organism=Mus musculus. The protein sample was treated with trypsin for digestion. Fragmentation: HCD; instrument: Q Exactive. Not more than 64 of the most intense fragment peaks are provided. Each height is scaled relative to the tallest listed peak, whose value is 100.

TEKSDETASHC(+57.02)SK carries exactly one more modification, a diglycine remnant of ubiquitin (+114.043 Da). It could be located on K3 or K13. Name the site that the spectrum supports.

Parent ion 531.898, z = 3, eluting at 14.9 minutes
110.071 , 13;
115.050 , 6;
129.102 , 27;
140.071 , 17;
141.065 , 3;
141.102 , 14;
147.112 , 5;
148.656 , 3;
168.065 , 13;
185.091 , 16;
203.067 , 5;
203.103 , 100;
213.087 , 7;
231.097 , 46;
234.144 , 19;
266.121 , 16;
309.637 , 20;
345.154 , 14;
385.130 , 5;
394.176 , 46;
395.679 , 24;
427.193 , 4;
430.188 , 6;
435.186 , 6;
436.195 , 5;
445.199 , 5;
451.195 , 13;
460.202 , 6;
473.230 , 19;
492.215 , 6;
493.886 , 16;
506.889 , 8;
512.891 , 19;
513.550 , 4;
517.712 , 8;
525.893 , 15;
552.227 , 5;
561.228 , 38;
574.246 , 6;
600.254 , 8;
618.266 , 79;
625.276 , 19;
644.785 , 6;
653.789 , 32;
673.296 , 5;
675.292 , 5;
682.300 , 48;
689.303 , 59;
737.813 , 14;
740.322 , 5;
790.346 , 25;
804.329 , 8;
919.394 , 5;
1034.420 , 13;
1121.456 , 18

It is on K3, making the peptide TEK(+114.04)SDETASHC(+57.02)SK. The observation of y3 at 394.176, y5 at 618.266 and y6 at 689.303 is consistent with K3 and inconsistent with K13.

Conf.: firm, 99%
What each peak is: 147.112 -> y1 +K, 234.144 -> y2 +S, 394.176 -> y3 +C(+57.02), 266.121 -> y4^2 +H, 618.266 -> y5 +S, 309.637 -> y5^2, 689.303 -> y6 +A, 345.154 -> y6^2, 790.346 -> y7 +T, 395.679 -> y7^2, 919.394 -> y8 +E, 460.202 -> y8^2, 1034.420 -> y9 +D, 517.712 -> y9^2, 1121.456 -> y10 +S, 561.228 -> y10^2, 682.300 -> y11^2 +K(+114.04), 231.097 -> b2 +TE, 473.230 -> b3 +K(+114.04), 675.292 -> b5 +SD, 804.329 -> b6 +E, 129.102 -> y1-18, 600.254 -> y5-18, 451.195 -> y8-18^2, 552.227 -> y10-18^2, 673.296 -> y11-18^2, 737.813 -> y12-18^2, 213.087 -> b2-18, 203.103 -> a2, 525.893 -> prec-18^3, 203.067 -> int SD, 385.130 -> int SHC(+57.02), 574.246 -> int EK(+114.04)SD, 110.071 -> imm. H